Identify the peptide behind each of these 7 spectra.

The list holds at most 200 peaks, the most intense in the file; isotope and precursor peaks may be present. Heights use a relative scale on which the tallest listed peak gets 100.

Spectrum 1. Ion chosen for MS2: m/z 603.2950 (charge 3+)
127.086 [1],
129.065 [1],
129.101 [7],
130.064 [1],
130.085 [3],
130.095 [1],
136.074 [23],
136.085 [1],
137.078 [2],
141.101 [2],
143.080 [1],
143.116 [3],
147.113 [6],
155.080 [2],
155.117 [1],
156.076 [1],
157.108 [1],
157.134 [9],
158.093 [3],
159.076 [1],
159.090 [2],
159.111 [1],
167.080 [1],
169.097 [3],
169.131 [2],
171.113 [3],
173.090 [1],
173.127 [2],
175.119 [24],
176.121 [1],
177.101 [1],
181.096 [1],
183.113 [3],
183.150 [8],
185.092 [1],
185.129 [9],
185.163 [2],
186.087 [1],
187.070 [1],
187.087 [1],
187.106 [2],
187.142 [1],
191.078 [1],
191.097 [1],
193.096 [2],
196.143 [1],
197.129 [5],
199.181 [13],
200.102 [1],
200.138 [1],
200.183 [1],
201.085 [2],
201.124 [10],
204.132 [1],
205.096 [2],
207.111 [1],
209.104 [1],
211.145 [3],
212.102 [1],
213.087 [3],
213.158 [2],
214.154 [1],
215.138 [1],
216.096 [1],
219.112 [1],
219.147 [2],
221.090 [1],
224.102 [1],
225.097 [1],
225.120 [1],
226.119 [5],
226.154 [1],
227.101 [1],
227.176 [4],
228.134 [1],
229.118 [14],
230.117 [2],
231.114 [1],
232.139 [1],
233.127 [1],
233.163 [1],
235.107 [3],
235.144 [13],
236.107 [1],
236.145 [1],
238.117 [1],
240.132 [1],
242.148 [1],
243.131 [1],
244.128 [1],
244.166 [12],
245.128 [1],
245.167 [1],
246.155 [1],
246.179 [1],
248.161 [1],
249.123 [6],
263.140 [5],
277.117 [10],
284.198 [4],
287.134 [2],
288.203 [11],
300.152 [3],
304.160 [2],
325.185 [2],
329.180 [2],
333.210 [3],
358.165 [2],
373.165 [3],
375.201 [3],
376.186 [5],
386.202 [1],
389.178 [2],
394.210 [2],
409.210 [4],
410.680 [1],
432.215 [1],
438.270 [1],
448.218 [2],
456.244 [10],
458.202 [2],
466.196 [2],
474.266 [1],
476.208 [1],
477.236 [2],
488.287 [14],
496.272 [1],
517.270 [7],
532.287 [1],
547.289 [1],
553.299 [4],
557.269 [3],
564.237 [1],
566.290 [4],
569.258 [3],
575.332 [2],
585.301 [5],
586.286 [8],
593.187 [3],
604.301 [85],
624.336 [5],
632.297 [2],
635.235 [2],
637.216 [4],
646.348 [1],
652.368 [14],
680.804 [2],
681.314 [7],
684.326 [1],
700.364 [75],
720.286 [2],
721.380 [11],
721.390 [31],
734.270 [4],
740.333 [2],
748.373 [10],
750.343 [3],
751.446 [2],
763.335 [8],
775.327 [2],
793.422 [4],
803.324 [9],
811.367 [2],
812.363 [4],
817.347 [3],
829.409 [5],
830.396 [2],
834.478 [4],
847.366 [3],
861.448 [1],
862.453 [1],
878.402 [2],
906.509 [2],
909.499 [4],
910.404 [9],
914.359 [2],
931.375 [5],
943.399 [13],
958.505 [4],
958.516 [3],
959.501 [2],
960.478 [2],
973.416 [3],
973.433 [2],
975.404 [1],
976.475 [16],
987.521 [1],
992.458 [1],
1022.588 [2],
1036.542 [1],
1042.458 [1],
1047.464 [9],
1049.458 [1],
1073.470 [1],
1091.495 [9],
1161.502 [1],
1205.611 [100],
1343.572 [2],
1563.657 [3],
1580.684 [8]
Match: LLGYGAANHFMDAAAER with an M+1 precursor
Confidence: very strong, 99%
Molecular formula: C79H119N23O24S; Theoretical neutral mass: 1805.8519 Da; Protein match: Phthiocerol/phenolphthiocerol synthesis polyketide synthase type I PpsE (ppsE3, A0ABY3ZBR3); Location: 1342-1358; Taxon: Streptomyces rimosus
Labelled peaks:
- y1, 175.119
- y2, 304.160
- y3, 375.201
- y5, 517.270
- y6, 632.297
- y7, 763.335
- y8, 910.404
- y9, 1047.464
- y10, 1161.502
- y13^2, 680.804
- y15, 1580.684
- b2, 227.176
- b3, 284.198
- b7, 646.348
- b13^2, 681.314
- y1-H2O, 157.108
- y1-NH3, 158.093
- y2-NH3, 287.134
- y3-NH3, 358.165
- y7-H2O^2, 373.165
- y13-NH3, 1343.572
- y15-NH3, 1563.657
- a2, 199.181
- imm. Y, 136.074
- imm. Y M+1, 137.078
- y1 M+1, 176.121
- a2 M+1, 200.183

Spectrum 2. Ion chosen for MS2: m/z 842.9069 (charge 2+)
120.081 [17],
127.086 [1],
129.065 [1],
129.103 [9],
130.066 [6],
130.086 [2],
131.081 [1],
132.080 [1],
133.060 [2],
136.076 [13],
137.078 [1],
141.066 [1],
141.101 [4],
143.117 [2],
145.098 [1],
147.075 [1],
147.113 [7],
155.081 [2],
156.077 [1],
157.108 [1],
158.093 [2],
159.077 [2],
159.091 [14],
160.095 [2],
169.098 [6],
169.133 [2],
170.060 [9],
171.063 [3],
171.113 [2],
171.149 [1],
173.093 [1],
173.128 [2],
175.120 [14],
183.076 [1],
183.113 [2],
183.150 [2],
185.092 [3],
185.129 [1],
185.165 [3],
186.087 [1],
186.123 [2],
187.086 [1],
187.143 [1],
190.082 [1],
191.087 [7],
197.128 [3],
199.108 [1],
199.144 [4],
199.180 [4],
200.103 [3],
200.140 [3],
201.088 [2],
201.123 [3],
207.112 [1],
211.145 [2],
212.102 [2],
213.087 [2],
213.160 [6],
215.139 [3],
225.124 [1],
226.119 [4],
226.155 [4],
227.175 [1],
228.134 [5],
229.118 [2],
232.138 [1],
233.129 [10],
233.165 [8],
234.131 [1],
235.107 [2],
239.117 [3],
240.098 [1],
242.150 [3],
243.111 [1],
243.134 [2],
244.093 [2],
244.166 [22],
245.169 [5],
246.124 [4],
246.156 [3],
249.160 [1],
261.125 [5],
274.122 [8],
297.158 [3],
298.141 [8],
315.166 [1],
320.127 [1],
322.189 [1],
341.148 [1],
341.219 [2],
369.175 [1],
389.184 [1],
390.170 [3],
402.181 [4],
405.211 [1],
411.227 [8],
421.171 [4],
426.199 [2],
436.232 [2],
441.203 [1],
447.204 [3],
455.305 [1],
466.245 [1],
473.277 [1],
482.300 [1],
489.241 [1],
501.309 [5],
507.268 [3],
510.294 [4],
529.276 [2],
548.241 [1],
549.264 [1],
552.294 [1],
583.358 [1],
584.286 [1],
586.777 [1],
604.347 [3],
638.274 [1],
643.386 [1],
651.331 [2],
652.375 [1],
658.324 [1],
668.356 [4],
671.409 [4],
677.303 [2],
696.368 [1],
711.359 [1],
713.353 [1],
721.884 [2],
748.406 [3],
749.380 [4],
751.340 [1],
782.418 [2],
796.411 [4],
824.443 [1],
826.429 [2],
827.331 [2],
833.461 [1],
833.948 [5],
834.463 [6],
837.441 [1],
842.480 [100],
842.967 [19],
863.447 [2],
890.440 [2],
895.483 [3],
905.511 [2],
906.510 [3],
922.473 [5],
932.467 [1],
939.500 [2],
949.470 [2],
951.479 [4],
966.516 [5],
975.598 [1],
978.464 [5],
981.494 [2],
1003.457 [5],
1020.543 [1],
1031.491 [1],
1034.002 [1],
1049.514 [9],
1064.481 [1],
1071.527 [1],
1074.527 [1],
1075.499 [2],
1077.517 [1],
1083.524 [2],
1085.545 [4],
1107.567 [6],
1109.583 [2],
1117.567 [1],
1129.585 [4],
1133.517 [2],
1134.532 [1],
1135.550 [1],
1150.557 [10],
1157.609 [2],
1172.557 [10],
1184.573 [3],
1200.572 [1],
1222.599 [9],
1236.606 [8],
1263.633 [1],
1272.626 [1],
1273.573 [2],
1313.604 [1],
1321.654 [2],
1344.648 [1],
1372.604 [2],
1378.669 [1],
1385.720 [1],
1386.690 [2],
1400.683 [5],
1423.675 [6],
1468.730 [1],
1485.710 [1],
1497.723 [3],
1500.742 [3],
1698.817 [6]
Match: WPYESDAYGLSGLPK with an M+2 precursor
Confidence: very strong, 99%
Molecular formula: C79H111N17O24; Theoretical neutral mass: 1681.7988 Da; Protein match: Serine/threonine-protein kinase PrkC (prkC2, A0ABY3Z262); Location: 244-258; Taxon: Streptomyces rimosus
Labelled peaks:
- y1, 147.113
- y2, 244.166
- y5, 501.309
- y7, 671.409
- y8, 834.463
- y9, 905.511
- y10, 1020.543
- y11, 1107.567
- y12, 1236.606
- b3, 447.204
- y1-H2O, 129.103
- y1-NH3, 130.086
- y2-H2O, 226.155
- imm. Y, 136.076
- imm. W, 159.091
- imm. Y M+1, 137.078
- imm. W M+1, 160.095
- y2 M+1, 245.169
- y9 M+1, 906.510

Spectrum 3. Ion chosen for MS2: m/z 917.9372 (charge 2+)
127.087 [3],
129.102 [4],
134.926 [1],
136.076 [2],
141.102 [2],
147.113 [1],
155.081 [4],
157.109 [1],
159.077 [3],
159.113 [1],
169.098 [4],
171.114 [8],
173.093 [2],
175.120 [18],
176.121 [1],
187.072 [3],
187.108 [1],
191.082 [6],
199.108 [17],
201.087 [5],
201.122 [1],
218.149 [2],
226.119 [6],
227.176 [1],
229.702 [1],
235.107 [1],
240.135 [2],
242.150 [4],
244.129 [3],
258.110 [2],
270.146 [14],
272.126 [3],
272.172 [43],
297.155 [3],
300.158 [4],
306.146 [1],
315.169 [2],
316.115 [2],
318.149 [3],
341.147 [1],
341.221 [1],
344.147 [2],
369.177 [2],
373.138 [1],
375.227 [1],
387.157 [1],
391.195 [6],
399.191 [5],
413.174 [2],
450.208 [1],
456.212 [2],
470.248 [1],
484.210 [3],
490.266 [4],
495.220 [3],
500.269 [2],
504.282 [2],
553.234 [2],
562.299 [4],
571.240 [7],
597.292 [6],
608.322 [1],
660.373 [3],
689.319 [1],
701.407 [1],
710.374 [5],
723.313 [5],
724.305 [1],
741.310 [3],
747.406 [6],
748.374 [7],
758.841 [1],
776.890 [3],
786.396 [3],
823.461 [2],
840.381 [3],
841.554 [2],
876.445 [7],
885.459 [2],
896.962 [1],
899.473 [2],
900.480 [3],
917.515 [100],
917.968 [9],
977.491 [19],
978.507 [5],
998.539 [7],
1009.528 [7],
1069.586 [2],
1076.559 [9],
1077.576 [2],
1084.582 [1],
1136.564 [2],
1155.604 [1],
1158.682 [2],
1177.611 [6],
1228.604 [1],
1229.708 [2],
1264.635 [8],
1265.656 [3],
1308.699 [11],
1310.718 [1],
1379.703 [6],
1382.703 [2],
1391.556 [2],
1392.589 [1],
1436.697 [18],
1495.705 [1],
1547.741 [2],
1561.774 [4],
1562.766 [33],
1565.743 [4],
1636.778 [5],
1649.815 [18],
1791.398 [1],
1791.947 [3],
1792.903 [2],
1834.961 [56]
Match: (+26)-TAAEGDSTVTESGIVTDR
Confidence: strong, 85%
Could also be: something unlisted - very weak, 15%
Theoretical neutral mass: 1833.8592 Da; Error: +0.3 ppm; Protein match: Catalase (katE, A0ABY3ZCM1); Location: 651-668; Taxon: Streptomyces rimosus
Labelled peaks:
- y1, 175.120
- y3, 391.195
- y4, 490.266
- y6, 660.373
- y7, 747.406
- y8, 876.445
- y9, 977.491
- y10, 1076.559
- y11, 1177.611
- y12, 1264.635
- y14, 1436.697
- y15, 1565.743
- y16, 1636.778
- b2, 199.108
- b3, 270.146
- b4, 399.191
- b5, 456.212
- b6, 571.240
- y1-H2O, 157.109
- y15-H2O, 1547.741
- b6-H2O, 553.234
- b8-H2O, 741.310
- b9-H2O, 840.381
- a2, 171.114
- a3, 242.150
- AEG internal, 258.110
- AAE internal, 272.126
- AEGD internal, 373.138
- y1 M+1, 176.121

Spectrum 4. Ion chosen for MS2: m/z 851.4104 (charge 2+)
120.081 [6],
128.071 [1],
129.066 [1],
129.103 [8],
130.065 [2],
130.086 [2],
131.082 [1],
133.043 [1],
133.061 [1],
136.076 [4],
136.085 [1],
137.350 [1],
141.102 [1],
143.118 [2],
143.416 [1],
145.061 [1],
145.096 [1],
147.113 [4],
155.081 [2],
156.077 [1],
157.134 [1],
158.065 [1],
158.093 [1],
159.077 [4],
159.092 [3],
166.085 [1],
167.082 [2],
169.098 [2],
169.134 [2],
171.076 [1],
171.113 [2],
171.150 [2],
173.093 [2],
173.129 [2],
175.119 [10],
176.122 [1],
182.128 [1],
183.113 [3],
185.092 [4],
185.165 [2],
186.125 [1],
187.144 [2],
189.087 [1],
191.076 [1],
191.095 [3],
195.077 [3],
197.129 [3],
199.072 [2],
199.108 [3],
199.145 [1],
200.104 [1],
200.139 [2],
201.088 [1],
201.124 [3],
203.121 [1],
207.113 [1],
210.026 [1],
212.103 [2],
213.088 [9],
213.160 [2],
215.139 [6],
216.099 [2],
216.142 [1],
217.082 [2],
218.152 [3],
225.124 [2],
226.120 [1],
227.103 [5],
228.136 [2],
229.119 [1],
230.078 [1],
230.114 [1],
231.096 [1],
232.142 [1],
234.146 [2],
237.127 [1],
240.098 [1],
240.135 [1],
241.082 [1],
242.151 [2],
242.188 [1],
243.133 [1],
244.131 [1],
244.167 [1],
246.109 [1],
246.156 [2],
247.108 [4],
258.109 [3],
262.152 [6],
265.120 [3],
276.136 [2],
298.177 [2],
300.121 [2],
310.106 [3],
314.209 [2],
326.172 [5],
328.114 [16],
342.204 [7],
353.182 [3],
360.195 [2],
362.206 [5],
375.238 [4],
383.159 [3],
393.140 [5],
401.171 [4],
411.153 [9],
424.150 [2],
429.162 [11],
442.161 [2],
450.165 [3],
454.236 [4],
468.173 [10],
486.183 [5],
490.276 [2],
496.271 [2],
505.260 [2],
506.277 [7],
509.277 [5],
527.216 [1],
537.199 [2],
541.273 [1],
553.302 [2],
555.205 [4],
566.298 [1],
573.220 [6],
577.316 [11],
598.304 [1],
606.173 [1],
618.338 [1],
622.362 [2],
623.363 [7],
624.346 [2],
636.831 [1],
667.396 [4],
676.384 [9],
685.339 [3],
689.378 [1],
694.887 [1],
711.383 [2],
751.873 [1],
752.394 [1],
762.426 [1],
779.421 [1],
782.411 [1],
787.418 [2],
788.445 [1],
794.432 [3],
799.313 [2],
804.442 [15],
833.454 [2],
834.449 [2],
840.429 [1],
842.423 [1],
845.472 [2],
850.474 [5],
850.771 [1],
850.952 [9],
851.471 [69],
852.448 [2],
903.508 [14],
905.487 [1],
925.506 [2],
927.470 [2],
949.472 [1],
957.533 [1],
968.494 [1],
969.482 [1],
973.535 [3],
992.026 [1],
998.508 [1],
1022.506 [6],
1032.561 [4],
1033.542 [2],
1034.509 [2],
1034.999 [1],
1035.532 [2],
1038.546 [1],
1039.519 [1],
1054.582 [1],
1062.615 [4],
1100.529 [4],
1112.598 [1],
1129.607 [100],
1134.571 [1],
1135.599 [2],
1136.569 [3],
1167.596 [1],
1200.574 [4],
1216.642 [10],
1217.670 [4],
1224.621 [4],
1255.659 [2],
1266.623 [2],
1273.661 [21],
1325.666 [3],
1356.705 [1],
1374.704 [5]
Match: (+26)-EGDTGSPEVQVAMLSR
Confidence: strong, 85%
Could also be: something unlisted - very weak, 15%
Theoretical neutral mass: 1700.8039 Da; Error: +1.3 ppm; Protein match: Small ribosomal subunit protein uS15 (rpsO, A0ABY3YX42); Location: 19-34; Taxon: Streptomyces rimosus
Labelled peaks:
- y1, 175.119
- y2, 262.152
- y3, 375.238
- y4, 506.277
- y5, 577.316
- y6, 676.384
- y7, 804.442
- y8, 903.508
- y9, 1032.561
- y10, 1129.607
- y11, 1216.642
- y12, 1273.661
- y13, 1374.704
- b2, 213.088
- b3, 328.114
- b4, 429.162
- b5, 486.183
- b6, 573.220
- b8, 799.313
- y1-NH3, 158.093
- y7-NH3, 787.418
- y12-H2O, 1255.659
- y13-H2O, 1356.705
- b2-H2O, 195.077
- b3-H2O, 310.106
- b4-H2O, 411.153
- b5-H2O, 468.173
- b6-H2O, 555.205
- a1, 128.071
- a2, 185.092
- a3, 300.121
- a4, 401.171
- TG-CO internal, 131.082
- VA-CO internal, 143.118
- GS internal, 145.061
- TG internal, 159.077
- VA internal, 171.113
- LS-CO internal, 173.129
- LS-H2O internal, 183.113
- DT-CO internal, 189.087
- DT-H2O internal, 199.072
- PE-CO internal, 199.108
- VQ-CO internal, 200.139
- LS internal, 201.124
- DT internal, 217.082
- PE internal, 227.103
- VQ internal, 228.136
- EV internal, 229.119
- TGS internal, 246.109
- PEV internal, 326.172
- PEVQV internal, 553.302
- y1 M+1, 176.122

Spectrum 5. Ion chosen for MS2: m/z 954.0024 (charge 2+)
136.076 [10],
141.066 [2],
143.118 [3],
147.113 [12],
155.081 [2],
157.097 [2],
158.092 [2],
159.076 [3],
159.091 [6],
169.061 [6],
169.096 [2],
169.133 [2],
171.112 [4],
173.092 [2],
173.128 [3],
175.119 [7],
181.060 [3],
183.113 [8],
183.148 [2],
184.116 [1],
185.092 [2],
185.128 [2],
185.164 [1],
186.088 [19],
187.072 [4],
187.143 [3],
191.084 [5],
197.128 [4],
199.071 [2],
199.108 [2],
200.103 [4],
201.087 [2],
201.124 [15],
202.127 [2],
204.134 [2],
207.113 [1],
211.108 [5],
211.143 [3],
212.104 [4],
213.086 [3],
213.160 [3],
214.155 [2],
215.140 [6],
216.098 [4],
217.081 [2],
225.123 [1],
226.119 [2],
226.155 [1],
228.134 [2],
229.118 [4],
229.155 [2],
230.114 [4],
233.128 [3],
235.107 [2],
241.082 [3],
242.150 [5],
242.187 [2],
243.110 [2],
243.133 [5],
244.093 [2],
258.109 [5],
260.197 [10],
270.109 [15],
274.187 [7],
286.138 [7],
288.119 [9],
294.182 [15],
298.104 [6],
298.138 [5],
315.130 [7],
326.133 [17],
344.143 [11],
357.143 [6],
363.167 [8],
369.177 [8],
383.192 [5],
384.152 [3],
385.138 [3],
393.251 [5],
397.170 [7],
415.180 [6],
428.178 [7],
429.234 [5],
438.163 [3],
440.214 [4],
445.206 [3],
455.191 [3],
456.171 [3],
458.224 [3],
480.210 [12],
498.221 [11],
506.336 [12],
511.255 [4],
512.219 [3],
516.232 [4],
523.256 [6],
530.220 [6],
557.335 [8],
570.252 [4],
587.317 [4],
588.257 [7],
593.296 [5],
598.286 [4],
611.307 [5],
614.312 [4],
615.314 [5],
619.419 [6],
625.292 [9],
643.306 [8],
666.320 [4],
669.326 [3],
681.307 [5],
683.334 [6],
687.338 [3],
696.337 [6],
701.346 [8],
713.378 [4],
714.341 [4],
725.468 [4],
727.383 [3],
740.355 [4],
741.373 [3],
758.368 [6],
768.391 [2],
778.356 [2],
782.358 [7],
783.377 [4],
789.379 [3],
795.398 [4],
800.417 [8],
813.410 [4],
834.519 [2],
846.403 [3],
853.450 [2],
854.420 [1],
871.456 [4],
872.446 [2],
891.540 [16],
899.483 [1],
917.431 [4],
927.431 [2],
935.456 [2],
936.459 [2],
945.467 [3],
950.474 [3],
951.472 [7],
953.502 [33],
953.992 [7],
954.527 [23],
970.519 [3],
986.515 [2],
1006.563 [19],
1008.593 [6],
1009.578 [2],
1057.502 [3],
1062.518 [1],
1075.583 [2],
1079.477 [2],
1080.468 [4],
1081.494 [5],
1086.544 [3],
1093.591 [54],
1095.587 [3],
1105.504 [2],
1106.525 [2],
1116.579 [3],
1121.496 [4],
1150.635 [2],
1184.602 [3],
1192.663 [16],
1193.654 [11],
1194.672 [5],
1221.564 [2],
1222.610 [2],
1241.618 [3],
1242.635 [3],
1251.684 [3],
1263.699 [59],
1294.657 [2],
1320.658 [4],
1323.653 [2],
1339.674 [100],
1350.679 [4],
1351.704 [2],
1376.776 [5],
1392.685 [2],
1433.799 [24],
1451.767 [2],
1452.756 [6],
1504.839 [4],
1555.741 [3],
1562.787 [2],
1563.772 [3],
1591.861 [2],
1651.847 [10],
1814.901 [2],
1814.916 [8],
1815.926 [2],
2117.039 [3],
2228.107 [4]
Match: GQESAGIAVSN(deam)GSQILVFK with an M+1 precursor
Confidence: strong, 90%
Molecular formula: C83H136N22O29; Theoretical neutral mass: 1904.9844 Da; Protein match: Amidophosphoribosyltransferase (purF, A0ABY3Z4F9); Location: 50-68; Taxon: Streptomyces rimosus
Labelled peaks:
- y1, 147.113
- y2, 294.182
- y3, 393.251
- y4, 506.336
- y5, 619.419
- y7, 834.519
- y8, 891.540
- y9, 1006.563
- y10, 1093.591
- y11, 1192.663
- y12, 1263.699
- y13, 1376.776
- y14, 1433.799
- y15, 1504.839
- y16, 1591.861
- b2, 186.088
- b3, 315.130
- b6, 530.220
- b7, 643.306
- b8, 714.341
- b9, 813.410
- y10-H2O, 1075.583
- b2-NH3, 169.061
- b3-NH3, 298.104
- b4-H2O, 384.152
- b4-NH3, 385.138
- b5-H2O, 455.191
- b5-NH3, 456.171
- b7-H2O, 625.292
- b8-H2O, 696.337
- b9-H2O, 795.398
- a2, 158.092
- a7, 615.314
- parent^2, 953.502
- SAG internal, 216.098
- AGI internal, 242.150
- ESA-H2O internal, 270.109
- ESA internal, 288.119

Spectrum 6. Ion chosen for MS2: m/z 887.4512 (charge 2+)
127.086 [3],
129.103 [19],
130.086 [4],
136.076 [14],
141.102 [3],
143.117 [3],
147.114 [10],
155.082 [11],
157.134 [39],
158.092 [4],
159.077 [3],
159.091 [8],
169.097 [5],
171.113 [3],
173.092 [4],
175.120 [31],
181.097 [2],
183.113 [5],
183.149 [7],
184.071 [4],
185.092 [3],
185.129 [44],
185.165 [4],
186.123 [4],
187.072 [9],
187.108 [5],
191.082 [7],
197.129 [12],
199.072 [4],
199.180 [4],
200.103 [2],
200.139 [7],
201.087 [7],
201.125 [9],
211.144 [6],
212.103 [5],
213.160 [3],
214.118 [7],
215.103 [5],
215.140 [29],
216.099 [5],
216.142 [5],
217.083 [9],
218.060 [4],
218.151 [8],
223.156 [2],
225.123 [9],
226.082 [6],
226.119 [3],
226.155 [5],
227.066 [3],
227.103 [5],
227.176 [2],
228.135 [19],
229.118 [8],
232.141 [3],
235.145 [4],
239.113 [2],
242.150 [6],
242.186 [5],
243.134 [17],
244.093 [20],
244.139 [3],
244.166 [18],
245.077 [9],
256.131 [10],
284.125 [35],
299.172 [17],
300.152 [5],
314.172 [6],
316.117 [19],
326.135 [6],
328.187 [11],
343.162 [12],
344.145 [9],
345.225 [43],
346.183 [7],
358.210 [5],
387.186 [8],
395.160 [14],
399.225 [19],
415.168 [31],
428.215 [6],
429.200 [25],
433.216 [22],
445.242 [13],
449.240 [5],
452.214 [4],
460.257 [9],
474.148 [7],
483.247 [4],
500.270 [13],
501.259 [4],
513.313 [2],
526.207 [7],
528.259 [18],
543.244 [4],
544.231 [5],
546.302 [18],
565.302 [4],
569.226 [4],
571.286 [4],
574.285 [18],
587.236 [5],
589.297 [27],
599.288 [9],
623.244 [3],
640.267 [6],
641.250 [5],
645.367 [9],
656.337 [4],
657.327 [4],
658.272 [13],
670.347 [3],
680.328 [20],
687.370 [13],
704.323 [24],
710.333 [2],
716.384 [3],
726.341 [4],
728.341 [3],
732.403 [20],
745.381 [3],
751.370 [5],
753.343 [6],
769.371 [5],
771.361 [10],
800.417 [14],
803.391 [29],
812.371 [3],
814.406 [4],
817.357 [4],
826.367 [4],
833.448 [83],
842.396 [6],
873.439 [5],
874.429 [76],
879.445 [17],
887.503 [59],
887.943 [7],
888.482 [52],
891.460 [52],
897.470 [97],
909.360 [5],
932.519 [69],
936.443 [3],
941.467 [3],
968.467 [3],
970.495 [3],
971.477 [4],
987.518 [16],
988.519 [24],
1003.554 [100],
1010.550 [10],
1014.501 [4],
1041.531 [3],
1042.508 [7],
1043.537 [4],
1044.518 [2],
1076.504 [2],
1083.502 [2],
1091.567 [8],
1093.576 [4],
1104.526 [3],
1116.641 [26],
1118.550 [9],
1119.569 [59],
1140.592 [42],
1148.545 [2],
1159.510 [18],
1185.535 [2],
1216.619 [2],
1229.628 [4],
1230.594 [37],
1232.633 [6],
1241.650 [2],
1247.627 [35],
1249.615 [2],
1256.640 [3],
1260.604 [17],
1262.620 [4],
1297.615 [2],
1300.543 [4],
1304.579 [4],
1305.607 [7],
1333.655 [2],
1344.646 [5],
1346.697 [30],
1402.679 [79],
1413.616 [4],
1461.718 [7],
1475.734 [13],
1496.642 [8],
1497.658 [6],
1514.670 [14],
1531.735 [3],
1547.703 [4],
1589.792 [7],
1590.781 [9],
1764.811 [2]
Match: AINEN(deam)DLAVTSVLSGNR
Confidence: strong, 95%
Molecular formula: C73H124N22O29; Theoretical neutral mass: 1772.8905 Da; Error: -1.5 ppm; Protein match: Aconitate hydratase (acnA, A0ABY3YWV9); Location: 530-546; Taxon: Streptomyces rimosus
Labelled peaks:
- y1, 175.120
- y3, 346.183
- y4, 433.216
- y5, 546.302
- y6, 645.367
- y7, 732.403
- y8, 833.448
- y9, 932.519
- y10, 1003.554
- y11, 1116.641
- y13, 1346.697
- y14, 1475.734
- y15, 1589.792
- b2, 185.129
- b3, 299.172
- b4, 428.215
- b5, 543.244
- b6, 658.272
- b7, 771.361
- b8, 842.396
- b9, 941.467
- b10, 1042.508
- y1-NH3, 158.092
- b6-H2O, 640.267
- b6-NH3, 641.250
- b7-H2O, 753.343
- a2, 157.134
- N(deam)DL internal, 344.145
- DLAV internal, 399.225
- NEN(deam)D internal, 474.148

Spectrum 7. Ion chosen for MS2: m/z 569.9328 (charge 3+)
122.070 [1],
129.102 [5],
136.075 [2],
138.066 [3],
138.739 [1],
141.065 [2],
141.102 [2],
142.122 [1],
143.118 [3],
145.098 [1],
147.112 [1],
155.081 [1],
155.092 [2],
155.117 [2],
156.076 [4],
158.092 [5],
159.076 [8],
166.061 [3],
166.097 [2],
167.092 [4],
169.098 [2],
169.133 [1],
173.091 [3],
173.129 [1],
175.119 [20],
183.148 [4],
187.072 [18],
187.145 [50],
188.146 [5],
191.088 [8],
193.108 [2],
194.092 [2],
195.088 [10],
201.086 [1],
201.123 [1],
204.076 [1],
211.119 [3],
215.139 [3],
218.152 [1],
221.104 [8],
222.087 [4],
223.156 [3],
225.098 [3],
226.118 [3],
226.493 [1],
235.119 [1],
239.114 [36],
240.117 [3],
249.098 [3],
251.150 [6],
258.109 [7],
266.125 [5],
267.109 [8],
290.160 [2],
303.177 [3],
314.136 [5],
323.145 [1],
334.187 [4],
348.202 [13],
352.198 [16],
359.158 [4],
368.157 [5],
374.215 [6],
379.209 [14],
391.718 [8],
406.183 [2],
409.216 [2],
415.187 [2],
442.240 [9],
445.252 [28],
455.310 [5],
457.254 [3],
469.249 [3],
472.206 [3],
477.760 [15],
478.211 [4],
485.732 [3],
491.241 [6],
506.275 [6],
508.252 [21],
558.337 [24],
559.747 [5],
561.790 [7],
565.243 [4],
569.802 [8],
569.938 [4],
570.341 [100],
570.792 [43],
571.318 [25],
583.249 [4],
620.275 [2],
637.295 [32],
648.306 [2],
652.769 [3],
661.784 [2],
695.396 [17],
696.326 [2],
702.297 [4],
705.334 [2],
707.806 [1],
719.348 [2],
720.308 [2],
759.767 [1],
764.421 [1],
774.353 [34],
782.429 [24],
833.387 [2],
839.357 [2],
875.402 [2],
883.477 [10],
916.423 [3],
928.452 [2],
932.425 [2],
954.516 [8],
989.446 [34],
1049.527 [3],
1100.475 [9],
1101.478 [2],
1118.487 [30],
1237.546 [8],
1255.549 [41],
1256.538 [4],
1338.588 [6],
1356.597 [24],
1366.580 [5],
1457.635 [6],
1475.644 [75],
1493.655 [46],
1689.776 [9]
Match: TIHTHEGGTHEEGFR
Confidence: very strong, 99%
Molecular formula: C72H106N24O25; Theoretical neutral mass: 1706.7761 Da; Error: +0.3 ppm; Specificity: one end was not made by the enzyme
Labelled peaks:
- y1, 175.119
- y3, 379.209
- y4, 508.252
- y5, 637.295
- y6, 774.353
- y7, 875.402
- y8, 932.425
- y9, 989.446
- y10, 1118.487
- y10^2, 559.747
- y11, 1255.549
- y12, 1356.597
- y13, 1493.655
- b2, 215.139
- b3, 352.198
- b6, 719.348
- b8, 833.387
- y1-NH3, 158.092
- y5-NH3, 620.275
- y10-H2O, 1100.475
- y11-H2O, 1237.546
- y12-H2O, 1338.588
- y13-H2O, 1475.644
- b3-H2O, 334.187
- b9-H2O, 916.423
- a2, 187.145
- parent^3, 569.938
- GT-H2O internal, 141.065
- GT internal, 159.076
- EG internal, 187.072
- HT-CO internal, 211.119
- HT-H2O internal, 221.104
- IH-CO internal, 223.156
- HT internal, 239.114
- HE-H2O internal, 249.098
- IH internal, 251.150
- HE internal, 267.109
- THE internal, 368.157
- a2 M+1, 188.146
- HT internal M+1, 240.117
- y10-H2O M+1, 1101.478

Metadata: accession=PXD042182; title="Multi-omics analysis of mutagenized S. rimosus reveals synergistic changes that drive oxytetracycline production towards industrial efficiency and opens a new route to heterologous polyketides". The specimen is from Streptomyces rimosus subsp. rimosus. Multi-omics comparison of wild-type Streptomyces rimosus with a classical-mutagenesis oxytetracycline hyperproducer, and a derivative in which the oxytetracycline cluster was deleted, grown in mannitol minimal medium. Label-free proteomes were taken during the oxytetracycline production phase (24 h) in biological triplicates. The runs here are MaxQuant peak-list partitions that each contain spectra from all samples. Cleavage enzyme: trypsin. The instrument used was Q Exactive HF. These are deconvoluted peaks, so an ion of higher charge, the precursor included, can appear at its 1+ m/z.